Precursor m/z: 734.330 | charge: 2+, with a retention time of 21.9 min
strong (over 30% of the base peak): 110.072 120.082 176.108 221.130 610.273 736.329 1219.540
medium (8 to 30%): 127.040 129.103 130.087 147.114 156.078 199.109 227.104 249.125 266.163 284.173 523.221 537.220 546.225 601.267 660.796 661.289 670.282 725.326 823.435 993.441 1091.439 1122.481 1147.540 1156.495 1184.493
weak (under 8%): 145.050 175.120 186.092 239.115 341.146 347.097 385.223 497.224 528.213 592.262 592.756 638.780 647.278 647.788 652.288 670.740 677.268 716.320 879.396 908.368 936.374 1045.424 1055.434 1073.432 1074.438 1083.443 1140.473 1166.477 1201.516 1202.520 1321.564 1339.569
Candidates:
#1 FTPENGGETQTHK + a sodium ion in place of a proton (+21.982 Da) (site open) 0.90
Protein: Isocitrate dehydrogenase [NADP] (IDP1, A0A1D8PHH7) | Organism: Candida albicans
Annotated peaks:
H immonium	110.072
F immonium	120.082
y1-H2O	129.103
y1-NH3	130.087
y1	147.114
int(TP)	199.109
a2	221.130
int(PE)	227.104
int(TH)	239.115
b2	249.125
y2-H2O	266.163
y2	284.173
int(PEN)	341.146
y3	385.223
y9++	497.224
y11-H2O++	601.267
y11++	610.273
y12-NH3++	652.288
y12++	660.796
prec-H2O++	725.326
y8	879.396
y9	993.441
b10	1083.443
y10	1122.481
a11	1156.495
b11-H2O	1166.477
b11	1184.493
y11-H2O	1201.516
y11-NH3	1202.520
y11	1219.540

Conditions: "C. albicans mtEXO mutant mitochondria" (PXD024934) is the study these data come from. Sample: Candida albicans. Experimental condition: material: isolated mitochondria; extract: FASP trypsin digest. Digest: trypsin. The instrument was LTQ Orbitrap Elite, and the fragmentation method was HCD.